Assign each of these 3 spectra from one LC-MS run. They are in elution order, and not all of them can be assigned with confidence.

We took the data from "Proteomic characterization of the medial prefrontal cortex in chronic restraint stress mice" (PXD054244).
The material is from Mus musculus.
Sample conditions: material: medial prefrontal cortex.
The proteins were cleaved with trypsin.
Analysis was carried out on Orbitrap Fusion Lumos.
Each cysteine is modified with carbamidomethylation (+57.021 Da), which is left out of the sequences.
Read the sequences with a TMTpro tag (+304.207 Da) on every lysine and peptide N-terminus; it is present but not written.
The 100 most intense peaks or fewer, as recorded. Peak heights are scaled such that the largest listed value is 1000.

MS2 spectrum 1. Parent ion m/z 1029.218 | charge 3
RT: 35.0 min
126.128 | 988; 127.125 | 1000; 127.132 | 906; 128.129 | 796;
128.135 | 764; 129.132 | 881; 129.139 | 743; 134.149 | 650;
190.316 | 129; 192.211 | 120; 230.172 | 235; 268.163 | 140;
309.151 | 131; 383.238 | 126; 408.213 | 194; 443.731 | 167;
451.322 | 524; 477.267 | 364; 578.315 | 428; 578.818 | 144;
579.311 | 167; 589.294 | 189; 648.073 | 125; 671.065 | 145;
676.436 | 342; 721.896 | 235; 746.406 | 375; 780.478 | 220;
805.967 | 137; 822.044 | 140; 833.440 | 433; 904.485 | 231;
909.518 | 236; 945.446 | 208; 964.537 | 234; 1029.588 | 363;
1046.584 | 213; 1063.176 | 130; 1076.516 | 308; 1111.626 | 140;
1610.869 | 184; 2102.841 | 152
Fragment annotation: 127.125: reporter, 126.128: reporter, 127.132: reporter, 129.132: reporter, 128.129: reporter, 128.135: reporter, 129.139: reporter, 134.149: reporter, 451.322: y1, 833.440: b6, 578.315: b3, 746.406: b5, 477.267: b2, 1076.516: b9, 909.518: y5, 904.485: b7, 780.478: y4, 1046.584: y6, 579.311: y7-17^2
Putative peptide: GDTPASAGDTLSVPAPAVQHEDTIK
Match confidence: probable
Other contenders: none in contention

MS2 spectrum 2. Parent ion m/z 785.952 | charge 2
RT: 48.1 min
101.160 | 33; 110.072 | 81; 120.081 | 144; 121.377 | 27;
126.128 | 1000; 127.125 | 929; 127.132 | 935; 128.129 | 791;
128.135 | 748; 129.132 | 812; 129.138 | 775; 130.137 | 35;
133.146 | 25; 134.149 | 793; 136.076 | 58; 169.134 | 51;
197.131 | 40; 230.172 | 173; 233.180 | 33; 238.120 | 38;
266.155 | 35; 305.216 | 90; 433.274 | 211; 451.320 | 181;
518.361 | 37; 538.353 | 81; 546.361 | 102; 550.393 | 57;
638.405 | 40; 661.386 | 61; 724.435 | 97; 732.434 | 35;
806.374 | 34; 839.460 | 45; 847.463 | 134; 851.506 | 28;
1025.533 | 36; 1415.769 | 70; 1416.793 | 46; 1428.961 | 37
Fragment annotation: 126.128: reporter, 127.132: reporter, 127.125: reporter, 129.132: reporter, 134.149: reporter, 128.129: reporter, 129.138: reporter, 128.135: reporter, 433.274: b1, 451.320: y1, 847.463: b4, 546.361: b2, 724.435: y3, 305.216: whole tag, 538.353: y2, 839.460: y4, 518.361: a2, 1025.533: y5, 130.137: reporter, 732.434: b3, 133.146: reporter
Putative peptide: QLWDWSK
Match confidence: confident
Other contenders: none in contention

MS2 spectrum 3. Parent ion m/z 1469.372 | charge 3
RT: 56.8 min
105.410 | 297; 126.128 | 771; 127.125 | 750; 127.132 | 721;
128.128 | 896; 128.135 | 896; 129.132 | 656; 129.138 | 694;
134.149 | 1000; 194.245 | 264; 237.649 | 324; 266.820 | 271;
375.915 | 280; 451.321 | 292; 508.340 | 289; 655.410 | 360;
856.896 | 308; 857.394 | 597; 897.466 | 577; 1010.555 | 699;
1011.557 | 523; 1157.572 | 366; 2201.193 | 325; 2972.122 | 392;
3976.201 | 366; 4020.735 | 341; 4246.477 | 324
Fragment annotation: 134.149: reporter, 128.128: reporter, 128.135: reporter, 126.128: reporter, 127.125: reporter, 127.132: reporter, 1010.555: y6, 129.138: reporter, 129.132: reporter, 897.466: b5, 1011.557: y6 M+1, 655.410: y3, 451.321: y1, 508.340: y2
Putative peptide: QTAEYMQTHSDDFLPFLTNPSTGDMYTPEEFGK
Match confidence: possible
Other contenders: none in contention